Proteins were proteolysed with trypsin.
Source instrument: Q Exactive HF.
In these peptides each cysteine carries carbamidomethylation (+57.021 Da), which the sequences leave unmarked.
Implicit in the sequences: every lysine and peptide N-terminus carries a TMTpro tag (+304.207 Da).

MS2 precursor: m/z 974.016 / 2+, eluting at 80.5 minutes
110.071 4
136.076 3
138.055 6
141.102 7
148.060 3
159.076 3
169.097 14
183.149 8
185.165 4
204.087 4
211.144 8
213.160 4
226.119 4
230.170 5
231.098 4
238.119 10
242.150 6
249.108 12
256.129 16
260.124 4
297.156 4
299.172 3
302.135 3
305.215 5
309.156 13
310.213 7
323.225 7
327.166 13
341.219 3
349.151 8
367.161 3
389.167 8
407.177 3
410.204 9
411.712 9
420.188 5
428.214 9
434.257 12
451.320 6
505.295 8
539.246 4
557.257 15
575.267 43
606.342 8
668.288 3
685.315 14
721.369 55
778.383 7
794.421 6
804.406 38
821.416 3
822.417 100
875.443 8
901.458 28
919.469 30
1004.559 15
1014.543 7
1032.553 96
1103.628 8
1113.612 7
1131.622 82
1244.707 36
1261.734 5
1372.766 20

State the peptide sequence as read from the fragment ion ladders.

Precursor record: m/z 974.016 | charge 2+ | neutral mass 1946.017 Da.

y series, C-terminal end first, starting from the mass of water plus a proton (19.018):
y1 148.060: +129.042 = E
y2 249.108: +101.048 = T
y4 407.177: +158.069 = possibly A + S, or G + T
y6 575.267: +168.090 = possibly A + P
MH+ minus the last y ion: 1371.76 = a stretch of undetermined residues

We read the b series from the N-terminus, starting from a proton (1.007):
b1 434.257: +433.250 = E with the terminal +304.21
b2 505.295: +71.038 = A
b3 606.342: +101.047 = T
b4 721.369: +115.027 = D
b5 822.417: +101.048 = T
b6 919.469: +97.052 = P
b7 1032.553: +113.084 = L/I
b8 1131.622: +99.069 = V
b9 1244.707: +113.085 = L/I
b10 1372.766: +128.059 = Q

Partial sequence: EATDTPLVLQ<168.090><158.069>TE. L stands for leucine or isoleucine, which have the same mass.

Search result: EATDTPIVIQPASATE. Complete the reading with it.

168.090: PA, 168.090 by calculation
158.069: SA, 158.069 by calculation
Total: 1946.017 Da calculated, 1946.017 Da from the precursor.

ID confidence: 99%
Peak identities: y1 (148.060), y2 (249.108), y4 (407.177), y6 (575.267), b1 (434.257), b2 (505.295), b3 (606.342), b4 (721.369), b5 (822.417), b6 (919.469), b7 (1032.553), b8 (1131.622), b9 (1244.707), b10 (1372.766), y2-H2O (231.098), y3-H2O (302.135), y4-H2O (389.167), y6-H2O (557.257), y7-H2O (685.315), b5-H2O (804.406), b6-H2O (901.458), b7-H2O (1014.543), b8-H2O (1113.612), a5 (794.421), a7 (1004.559), a8 (1103.628), PA-CO internal (141.102), AS internal (159.076), PA internal (169.097), PI-CO internal (183.149), IV-CO internal (185.165), PI internal (211.144), IV internal (213.160), QP internal (226.119), PAS-H2O internal (238.119), IQ internal (242.150), PAS internal (256.129), SAT internal (260.124), QPA internal (297.156), PIV internal (310.213), PASA internal (327.166), VIQ internal (341.219), PASAT internal (428.214), whole tag (305.215)